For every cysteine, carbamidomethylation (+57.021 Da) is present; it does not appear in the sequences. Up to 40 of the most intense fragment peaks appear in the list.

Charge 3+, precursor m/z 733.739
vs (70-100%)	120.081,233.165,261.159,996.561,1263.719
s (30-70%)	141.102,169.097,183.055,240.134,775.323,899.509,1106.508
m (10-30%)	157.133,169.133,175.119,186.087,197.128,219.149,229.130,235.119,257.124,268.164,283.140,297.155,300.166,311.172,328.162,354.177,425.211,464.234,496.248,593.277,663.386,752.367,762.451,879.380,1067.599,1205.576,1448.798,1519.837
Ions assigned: 175.119 -> y1 +R | 663.386 -> y5 | 762.451 -> y6 +V | 899.509 -> y7 +H | 996.561 -> y8 +P | 1067.599 -> y9 +A | 1263.719 -> y11 +PV | 1448.798 -> y14 +GGA | 1519.837 -> y15 +A | 157.133 -> a2 | 186.087 -> AGG internal | 240.134 -> PAA internal | 257.124 -> AAGG internal | 268.164 -> APV internal | 283.140 -> GGAP internal | 297.155 -> PAAG internal | 354.177 -> PAAGG internal | 425.211 -> PAAGGA internal | 120.081 -> imm(F)
Peptide: ALPAAGGAAAGGAPVAPHVELFVR 90%
Modified residues: none
Molecular formula: C100H159N29O27
Calculated monoisotopic mass: 2198.1960 Da
Neutral mass: 2198.195 Da

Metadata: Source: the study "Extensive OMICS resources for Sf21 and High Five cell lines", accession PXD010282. The study covers Spodoptera frugiperda and Trichoplusia ni. Conditions of this sample: strain: Sf21; material: cells; extract: tryptic peptides, high pH reversed-phase prefractionated; method: MaxQuant Andromeda peak list, HCD FTMS. Peptides were produced with trypsin as the protease. The peak lists were processed by MaxQuant, which moves fragments of known charge to their 1+ m/z.